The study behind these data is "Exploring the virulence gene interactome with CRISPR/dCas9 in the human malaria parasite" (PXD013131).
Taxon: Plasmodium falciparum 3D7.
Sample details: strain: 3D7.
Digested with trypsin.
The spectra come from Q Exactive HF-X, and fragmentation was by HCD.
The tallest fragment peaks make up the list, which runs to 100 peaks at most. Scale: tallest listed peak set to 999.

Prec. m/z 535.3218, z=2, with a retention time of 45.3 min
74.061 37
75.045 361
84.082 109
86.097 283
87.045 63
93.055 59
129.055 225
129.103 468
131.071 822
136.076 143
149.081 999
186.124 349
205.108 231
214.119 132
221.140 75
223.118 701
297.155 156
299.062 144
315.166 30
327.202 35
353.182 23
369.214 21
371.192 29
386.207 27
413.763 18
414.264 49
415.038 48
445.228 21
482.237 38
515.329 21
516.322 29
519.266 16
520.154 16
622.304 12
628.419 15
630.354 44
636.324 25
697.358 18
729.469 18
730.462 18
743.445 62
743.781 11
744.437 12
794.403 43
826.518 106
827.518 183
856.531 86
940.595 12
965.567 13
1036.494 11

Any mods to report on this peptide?
No.

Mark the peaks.
84.082 imm(K-NH3); 86.097 imm(L/I); 129.103 y1-H2O; 186.124 a2; 214.119 b2; 327.202 b3; 386.207 y3-NH3; 516.322 y4; 630.354 y5; 743.445 y6; 856.531 y7

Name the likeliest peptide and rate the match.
{"NVLLNIQQK": "strong"}
Looks chimeric with: KIPTLAIGVR, charge 2, m/z 534.35; its peaks: 515.329 y5; 628.419 y6; 729.469 y7; 826.518 y8